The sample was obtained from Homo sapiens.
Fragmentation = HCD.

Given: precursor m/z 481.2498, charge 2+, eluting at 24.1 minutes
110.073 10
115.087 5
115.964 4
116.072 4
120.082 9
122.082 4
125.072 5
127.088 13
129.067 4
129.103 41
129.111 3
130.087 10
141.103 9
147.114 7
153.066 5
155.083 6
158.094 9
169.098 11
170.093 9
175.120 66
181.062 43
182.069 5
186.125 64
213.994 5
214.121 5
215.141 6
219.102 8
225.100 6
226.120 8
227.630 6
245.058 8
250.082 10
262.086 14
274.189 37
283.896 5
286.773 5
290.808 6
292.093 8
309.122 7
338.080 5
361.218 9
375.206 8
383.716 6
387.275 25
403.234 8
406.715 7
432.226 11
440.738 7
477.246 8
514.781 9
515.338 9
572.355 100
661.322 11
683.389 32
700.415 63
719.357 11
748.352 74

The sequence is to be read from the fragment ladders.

Precursor m/z = 481.2498, charge = 2+, neutral mass = 960.485 Da.

Reading the y ions from the C-terminus, with water plus a proton (19.018) as the start:
y1 175.120: +156.102 = R
y2 274.189: +99.069 = V
y3 387.275: +113.086 = L/I
y4 515.338: +128.063 = Q
y5 572.355: +57.017 = G
y6 700.415: +128.060 = Q
Delta (MH+ - last y): 261.08 = perhaps C(+57.02) + T, or M(+15.99) + N (order unknown)

So far the sequence reads [gap 261.08]QGQLVR, with masses in place of the unread parts. L = Leu or Ile.

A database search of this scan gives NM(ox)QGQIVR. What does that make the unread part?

261.08 = NM(ox) (calculated 261.078)
Whole peptide: calculated 960.481 Da, measured 960.485.

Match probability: 99%
Peak assignments: 158.094 y1-NH3, 175.120 y1, 245.058 b2-NH3, 262.086 b2, 274.189 y2, 387.275 y3, 515.338 y4, 572.355 y5, 683.389 y6-NH3, 700.415 y6